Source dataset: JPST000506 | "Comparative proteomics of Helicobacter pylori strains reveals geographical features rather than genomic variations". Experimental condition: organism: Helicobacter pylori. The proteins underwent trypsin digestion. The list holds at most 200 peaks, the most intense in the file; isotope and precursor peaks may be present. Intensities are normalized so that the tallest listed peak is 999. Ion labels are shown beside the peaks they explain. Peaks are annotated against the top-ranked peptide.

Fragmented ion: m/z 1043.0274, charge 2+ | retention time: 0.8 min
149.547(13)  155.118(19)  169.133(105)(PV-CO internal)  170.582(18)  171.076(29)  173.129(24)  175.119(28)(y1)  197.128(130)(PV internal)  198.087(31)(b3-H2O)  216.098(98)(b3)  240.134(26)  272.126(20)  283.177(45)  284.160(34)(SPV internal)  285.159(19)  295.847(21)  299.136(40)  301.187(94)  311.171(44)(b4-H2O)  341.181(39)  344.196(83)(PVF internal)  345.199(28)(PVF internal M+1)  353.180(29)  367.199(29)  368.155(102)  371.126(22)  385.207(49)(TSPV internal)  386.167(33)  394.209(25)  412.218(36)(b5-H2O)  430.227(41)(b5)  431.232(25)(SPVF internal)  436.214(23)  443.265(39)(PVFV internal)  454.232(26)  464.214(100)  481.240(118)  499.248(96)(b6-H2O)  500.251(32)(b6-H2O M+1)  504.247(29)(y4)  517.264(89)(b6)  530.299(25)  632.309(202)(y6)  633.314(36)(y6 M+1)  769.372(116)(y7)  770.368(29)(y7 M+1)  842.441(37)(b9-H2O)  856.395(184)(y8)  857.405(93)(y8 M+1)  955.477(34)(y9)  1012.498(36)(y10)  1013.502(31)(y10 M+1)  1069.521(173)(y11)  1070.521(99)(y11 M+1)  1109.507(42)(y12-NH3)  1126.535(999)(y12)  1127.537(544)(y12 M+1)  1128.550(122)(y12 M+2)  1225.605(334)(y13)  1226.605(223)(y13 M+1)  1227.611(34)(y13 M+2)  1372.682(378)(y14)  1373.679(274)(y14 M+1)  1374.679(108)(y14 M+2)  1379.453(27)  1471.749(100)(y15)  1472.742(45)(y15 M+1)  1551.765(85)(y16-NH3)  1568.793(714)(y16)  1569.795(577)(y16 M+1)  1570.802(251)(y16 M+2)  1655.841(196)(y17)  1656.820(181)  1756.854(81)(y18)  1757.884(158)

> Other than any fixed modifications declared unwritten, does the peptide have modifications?
No modification to report.

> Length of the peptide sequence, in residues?
22 residues long.

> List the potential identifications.
* AGSITSPVFVGGGVSHGATNNR (0.99)